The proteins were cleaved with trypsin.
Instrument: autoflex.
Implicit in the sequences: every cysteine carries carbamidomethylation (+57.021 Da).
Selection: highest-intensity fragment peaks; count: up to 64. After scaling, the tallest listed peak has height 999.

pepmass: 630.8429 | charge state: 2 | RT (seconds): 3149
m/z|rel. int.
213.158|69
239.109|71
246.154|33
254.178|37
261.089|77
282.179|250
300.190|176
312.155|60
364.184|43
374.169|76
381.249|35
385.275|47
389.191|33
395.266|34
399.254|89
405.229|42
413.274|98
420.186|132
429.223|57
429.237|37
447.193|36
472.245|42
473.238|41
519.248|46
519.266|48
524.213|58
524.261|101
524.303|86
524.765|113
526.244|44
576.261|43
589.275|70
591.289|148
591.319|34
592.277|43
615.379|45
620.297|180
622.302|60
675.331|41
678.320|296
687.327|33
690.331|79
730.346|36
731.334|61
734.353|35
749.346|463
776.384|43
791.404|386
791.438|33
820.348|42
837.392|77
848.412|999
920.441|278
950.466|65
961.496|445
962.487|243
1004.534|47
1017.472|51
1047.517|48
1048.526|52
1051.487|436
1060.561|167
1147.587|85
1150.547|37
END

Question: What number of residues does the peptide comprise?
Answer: Length: 11 residues.

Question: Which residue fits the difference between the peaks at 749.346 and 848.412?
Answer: Peak-to-peak difference 99.066; matches valine (V), residue mass 99.068.

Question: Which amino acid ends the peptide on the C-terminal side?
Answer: H (histidine).

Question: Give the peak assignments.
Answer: 420.186 y3+, 519.248 y4+, 620.297 y5+, 749.346 y6+, 848.412 y7+, 961.496 y8+, 1060.561 y9+, 1147.587 y10+, 300.190 b3+, 413.274 b4+, 239.109 y2-H2O+, 731.334 y6-H2O+, 472.245 y8-H2O++, 282.179 b3-H2O+, 395.266 b4-H2O+, 213.158 VI internal, 364.184 TVY internal

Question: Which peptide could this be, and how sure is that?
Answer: ISVIVETVYTH (confidence 99%)

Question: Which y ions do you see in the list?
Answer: y3, y4, y5, y6, y7, y8, y9 and y10.

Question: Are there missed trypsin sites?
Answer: None were missed.

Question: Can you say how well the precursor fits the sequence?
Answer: Compared with the calculated m/z (630.8454), the error amounts to -3.9 ppm.